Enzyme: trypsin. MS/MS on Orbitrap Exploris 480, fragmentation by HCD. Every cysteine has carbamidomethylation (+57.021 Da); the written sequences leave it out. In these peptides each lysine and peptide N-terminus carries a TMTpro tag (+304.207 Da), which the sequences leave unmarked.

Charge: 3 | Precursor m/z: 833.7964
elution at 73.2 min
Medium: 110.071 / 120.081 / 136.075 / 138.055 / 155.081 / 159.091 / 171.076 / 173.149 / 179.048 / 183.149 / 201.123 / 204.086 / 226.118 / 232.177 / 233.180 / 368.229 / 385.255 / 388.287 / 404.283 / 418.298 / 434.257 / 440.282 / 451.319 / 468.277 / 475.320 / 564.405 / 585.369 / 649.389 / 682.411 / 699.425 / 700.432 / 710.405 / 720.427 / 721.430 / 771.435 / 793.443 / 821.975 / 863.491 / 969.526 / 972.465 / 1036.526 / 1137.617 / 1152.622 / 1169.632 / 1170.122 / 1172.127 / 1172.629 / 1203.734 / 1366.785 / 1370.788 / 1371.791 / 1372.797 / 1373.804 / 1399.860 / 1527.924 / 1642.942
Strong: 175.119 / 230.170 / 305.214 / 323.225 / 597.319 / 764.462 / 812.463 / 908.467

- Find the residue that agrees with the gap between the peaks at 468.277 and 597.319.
  A residue mass of 129.043, that of glutamate (E), matches the observed gap of 129.042.

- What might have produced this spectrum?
  YEIM[Oxidation]DGAPVKGESIPIR
Estimated probability: 0.99

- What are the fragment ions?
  {"175.119": "y1", "385.255": "y3", "585.369": "y5", "771.435": "y7", "1203.734": "y8", "1399.860": "y10", "700.432": "y10^2", "1527.924": "y12", "764.462": "y12^2", "1642.942": "y13", "821.975": "y13^2", "468.277": "b1", "597.319": "b2", "710.405": "b3", "972.465": "b5", "368.229": "y3-NH3", "793.443": "b4-CH4SO", "908.467": "b5-CH4SO", "1036.526": "b7-CH4SO", "440.282": "a1", "682.411": "a3", "812.463": "precursor-CH4SO^3", "226.118": "int. GAP", "136.075": "Imm-Y", "305.214": "whole tag"}

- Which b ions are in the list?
  b1, b2, b3 and b5.

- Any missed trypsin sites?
  1, after K10.

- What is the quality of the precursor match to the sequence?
  Theoretical m/z 833.7973; mass error -1.0 ppm.